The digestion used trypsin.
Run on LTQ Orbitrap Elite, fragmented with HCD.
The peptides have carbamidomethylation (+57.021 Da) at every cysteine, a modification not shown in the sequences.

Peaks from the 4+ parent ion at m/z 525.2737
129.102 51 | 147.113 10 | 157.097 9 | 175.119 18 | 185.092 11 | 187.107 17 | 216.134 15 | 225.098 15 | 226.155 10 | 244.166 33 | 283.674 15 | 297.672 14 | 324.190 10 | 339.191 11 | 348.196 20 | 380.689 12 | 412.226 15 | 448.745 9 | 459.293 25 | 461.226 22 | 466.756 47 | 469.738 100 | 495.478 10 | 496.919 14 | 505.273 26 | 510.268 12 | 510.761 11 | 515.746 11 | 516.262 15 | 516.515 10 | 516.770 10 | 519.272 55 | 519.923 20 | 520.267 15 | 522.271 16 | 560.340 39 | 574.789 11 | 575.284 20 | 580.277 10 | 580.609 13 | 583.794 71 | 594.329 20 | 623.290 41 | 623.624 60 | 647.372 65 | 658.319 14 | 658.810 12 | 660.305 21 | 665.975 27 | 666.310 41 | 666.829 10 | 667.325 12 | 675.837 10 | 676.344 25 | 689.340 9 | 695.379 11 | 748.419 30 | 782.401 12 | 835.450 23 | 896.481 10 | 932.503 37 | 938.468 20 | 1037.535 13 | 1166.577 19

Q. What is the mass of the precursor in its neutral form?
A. Mass (neutral) 2097.066 Da, computed as (m/z − 1.00728) × 4.

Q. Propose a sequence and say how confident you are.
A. KTHNLTQDVEPSTSTSKPK (99%)

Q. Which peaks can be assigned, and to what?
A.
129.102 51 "y1-H2O" | 147.113 10 "y1" | 157.097 9 "int(PS-CO)" | 175.119 18 "?" | 185.092 11 "int(PS)" | 187.107 17 "?" | 216.134 15 "int(SK)" | 225.098 15 "?" | 226.155 10 "y2-H2O" | 244.166 33 "y2" | 283.674 15 "?" | 297.672 14 "b5++" | 324.190 10 "y6++" | 339.191 11 "b6-H2O++" | 348.196 20 "b6++" | 380.689 12 "?" | 412.226 15 "b7++" | 448.745 9 "?" | 459.293 25 "y4" | 461.226 22 "b8-NH3++" | 466.756 47 "y9++" | 469.738 100 "b8++" | 495.478 10 "?" | 496.919 14 "?" | 505.273 26 "?" | 510.268 12 "b9-H2O++" | 510.761 11 "b9-NH3++" | 515.746 11 "?" | 516.262 15 "?" | 516.515 10 "?" | 516.770 10 "?" | 519.272 55 "b9++" | 519.923 20 "?" | 520.267 15 "?" | 522.271 16 "y10-H2O++" | 560.340 39 "y5" | 574.789 11 "b10-H2O++" | 575.284 20 "b10-NH3++" | 580.277 10 "?" | 580.609 13 "?" | 583.794 71 "b10++" | 594.329 20 "?" | 623.290 41 "?" | 623.624 60 "?" | 647.372 65 "y6" | 658.319 14 "?" | 658.810 12 "?" | 660.305 21 "?" | 665.975 27 "?" | 666.310 41 "?" | 666.829 10 "b12-H2O++" | 667.325 12 "b12-NH3++" | 675.837 10 "b12++" | 676.344 25 "?" | 689.340 9 "?" | 695.379 11 "b6" | 748.419 30 "y7" | 782.401 12 "?" | 835.450 23 "y8" | 896.481 10 "?" | 932.503 37 "y9" | 938.468 20 "b8" | 1037.535 13 "b9" | 1166.577 19 "b10"

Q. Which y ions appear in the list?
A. y1, y2, y4, y5, y6, y7, y8 and y9.

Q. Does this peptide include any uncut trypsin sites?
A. No cut occurred after K1, so the count is 1.